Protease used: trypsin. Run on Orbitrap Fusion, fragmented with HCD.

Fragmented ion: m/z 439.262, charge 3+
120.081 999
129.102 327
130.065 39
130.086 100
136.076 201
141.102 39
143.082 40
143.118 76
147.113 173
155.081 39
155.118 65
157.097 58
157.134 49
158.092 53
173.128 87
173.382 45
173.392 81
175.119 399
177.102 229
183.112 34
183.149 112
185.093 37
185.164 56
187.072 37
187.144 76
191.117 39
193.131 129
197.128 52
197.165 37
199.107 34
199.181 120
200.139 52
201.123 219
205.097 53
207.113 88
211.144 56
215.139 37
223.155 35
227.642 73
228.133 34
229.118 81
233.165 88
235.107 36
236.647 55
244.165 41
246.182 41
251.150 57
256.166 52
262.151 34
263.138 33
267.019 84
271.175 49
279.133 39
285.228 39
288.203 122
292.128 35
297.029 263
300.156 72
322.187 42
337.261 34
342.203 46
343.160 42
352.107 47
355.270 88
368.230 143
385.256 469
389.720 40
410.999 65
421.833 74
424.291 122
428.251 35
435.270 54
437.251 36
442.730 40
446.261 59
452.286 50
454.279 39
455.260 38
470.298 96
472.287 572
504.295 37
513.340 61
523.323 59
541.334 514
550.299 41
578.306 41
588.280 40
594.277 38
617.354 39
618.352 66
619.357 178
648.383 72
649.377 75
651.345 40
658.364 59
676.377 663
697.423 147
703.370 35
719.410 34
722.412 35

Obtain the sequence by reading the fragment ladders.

At charge 3+, a precursor m/z of 439.262 gives a neutral mass of 1314.764 Da.

y ladder from the C-terminus, baseline water + proton = 19.018:
y1 175.119: +156.101 = R
y2 288.203: +113.084 = L/I
y3 385.256: +97.053 = P
y4 472.287: +87.031 = S
y5 619.357: +147.070 = F
y6 676.377: +57.020 = G
What remains between the final y ion and the whole peptide (MH+)? 639.39 = a gap that this step does not resolve

From the N-terminus, the b series, with one proton (1.007) as its origin:
b ion 355.270: +354.263 = a gap that this step does not resolve
b ion 470.298: +115.028 = D
b ion 541.334: +71.036 = A
b ion 697.423: +156.089 = a gap (could be R, or G + V, in either order)

The complement of y 676.377 lies 99.07 from b 541.334: V

What the steps support is {354.263}DAVGFSPLR; they leave the rest open. Read L as L or I.

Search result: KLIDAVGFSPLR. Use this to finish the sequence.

The gap of 354.263 is KLI, calculated 354.263.
Peptide mass: 1314.766 Da (calculated).

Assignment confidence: 99%
Matched peaks:
ion	m/z
imm. F	120.08
internal VG-CO	129.10
internal VG	157.10
y1-NH3	158.09
y1	175.12
internal GF-CO	177.10
internal PL-CO	183.15
internal SP	185.09
internal DA	187.07
y3(2+)	193.13
internal ID-CO	201.12
internal GF	205.10
internal FS-CO	207.11
internal PL	211.14
y4-H2O(2+)	227.64
y4-NH3(2+)	228.13
internal ID	229.12
internal FS	235.11
y4(2+)	236.65
y2	288.20
internal GFS	292.13
internal IDA	300.16
b3-H2O	337.26
internal LID	342.20
internal DAVG	343.16
b3	355.27
y3-NH3	368.23
y3	385.26
b4-H2O	452.29
y4-H2O	454.28
y4-NH3	455.26
b4	470.30
y4	472.29
a5	513.34
b5-H2O	523.32
b5	541.33
y5	619.36
y6-H2O	658.36
y6	676.38
b7	697.42